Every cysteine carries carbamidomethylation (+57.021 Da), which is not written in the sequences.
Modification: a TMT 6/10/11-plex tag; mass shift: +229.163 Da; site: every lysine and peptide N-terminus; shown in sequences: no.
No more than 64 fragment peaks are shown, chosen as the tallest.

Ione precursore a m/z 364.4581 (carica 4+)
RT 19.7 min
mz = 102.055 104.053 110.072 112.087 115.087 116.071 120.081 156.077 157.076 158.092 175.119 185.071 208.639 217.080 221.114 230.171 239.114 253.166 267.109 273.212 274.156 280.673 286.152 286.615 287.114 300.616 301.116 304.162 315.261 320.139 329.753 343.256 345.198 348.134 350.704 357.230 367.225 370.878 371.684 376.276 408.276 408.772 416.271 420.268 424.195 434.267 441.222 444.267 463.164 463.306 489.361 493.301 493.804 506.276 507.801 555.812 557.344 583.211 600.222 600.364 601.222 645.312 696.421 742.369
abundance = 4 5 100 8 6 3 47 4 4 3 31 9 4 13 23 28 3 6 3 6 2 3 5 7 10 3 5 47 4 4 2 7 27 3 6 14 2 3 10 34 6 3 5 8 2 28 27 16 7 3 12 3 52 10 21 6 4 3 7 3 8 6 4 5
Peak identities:
y1 +R	175.119
y2 +E	304.162
y3 +H	441.222
y3^2+	221.114
y5 +GF	645.312
y6 +P	742.369
y6^2+	371.684
y8^2+ +LR	506.276
y9^2+ +V	555.812
y9^3+	370.878
b1 +D	345.198
b2 +V	444.267
b4^2+ +LR	357.230
b6^2+ +PG	434.267
b7^2+ +F	507.801
y1-NH3	158.092
y2-H2O	286.152
y3-NH3	424.195
b4-NH3	696.421
a2	416.271
int. HE-CO	239.114
int. HE	267.109
imm E	102.055
imm H	110.072
imm R-NH3	112.087
imm F	120.081
cleaved tag	230.171
First choice: DVLRPGFHER (0.99)
Monoisotopic mass: 1453.7993 Da
Source protein: Son of sevenless homolog 1 (Drosophila) (Sos1, A6H9Q3)
Location: 301-310
Taxon: Rattus norvegicus
Neutral mass: 1453.803 Da
Order not shown by the fragments: L3-R4

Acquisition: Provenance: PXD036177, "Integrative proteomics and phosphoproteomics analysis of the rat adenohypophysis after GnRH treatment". Biological source: Rattus norvegicus. Cleavage enzyme: trypsin. The mass spectrometer used was Q Exactive HF, with HCD as the fragmentation method.